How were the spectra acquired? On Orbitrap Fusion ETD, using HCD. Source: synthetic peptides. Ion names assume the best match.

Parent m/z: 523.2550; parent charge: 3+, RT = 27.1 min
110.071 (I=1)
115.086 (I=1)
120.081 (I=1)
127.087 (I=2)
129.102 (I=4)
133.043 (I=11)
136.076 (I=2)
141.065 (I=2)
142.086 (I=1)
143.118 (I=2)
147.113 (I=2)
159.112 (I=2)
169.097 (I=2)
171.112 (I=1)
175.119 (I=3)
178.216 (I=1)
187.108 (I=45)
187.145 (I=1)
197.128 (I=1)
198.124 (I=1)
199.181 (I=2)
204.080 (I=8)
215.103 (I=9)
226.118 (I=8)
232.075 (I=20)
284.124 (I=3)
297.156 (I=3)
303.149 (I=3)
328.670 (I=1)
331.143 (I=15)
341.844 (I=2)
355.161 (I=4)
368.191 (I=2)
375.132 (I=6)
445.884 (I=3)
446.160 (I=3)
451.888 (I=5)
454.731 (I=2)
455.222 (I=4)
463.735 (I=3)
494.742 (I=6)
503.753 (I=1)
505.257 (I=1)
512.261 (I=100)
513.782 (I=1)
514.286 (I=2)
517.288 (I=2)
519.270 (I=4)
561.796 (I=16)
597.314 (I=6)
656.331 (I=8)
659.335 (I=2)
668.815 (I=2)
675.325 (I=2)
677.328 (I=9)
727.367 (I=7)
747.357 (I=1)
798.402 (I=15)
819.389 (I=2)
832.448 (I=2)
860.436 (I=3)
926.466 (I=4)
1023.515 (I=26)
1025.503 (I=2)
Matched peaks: y1 +R at 175.12, y4 +C[+57.0215]LA at 519.27, y5 +H at 656.33, y5 2+ at 328.67, y6 +A at 727.37, y7 +A at 798.40, y8 +Q at 926.47, y8 2+ at 463.74, y9 +P at 1023.52, y9 2+ at 512.26, y10 2+ +V at 561.80, y11 2+ +A at 597.31, y12 2+ +C[+57.0215] at 677.33, y12 3+ at 451.89, b2 +DV at 215.10, b3 +C[+57.0215] at 375.13, y8-NH3 2+ at 455.22, y9-NH3 2+ at 503.75, y12-NH3 2+ at 668.82, a2 at 187.11, int(AV-CO) at 143.12, int(AV) at 171.11, int(VP) at 197.13, int(PQ-CO) at 198.12, int(C[+57.0215]A-CO) at 204.08, int(PQ) at 226.12, int(C[+57.0215]A) at 232.08, int(PQA) at 297.16, int(VC[+57.0215]A) at 331.14, int(PQAA) at 368.19, int(PQAAH) at 505.26, imm. H at 110.07, imm. C(cam) at 133.04
Best candidate: DVC[+57.0215]AVPQAAHC[+57.0215]LAR
Reliability: near certain
Other candidates: -
Calculated monoisotopic mass: 1566.7395 Da; Precursor error: +2.3 ppm; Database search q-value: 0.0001; Neutral mass: 1566.743 Da; Stretches of unproven order: D1-V2, C11-A13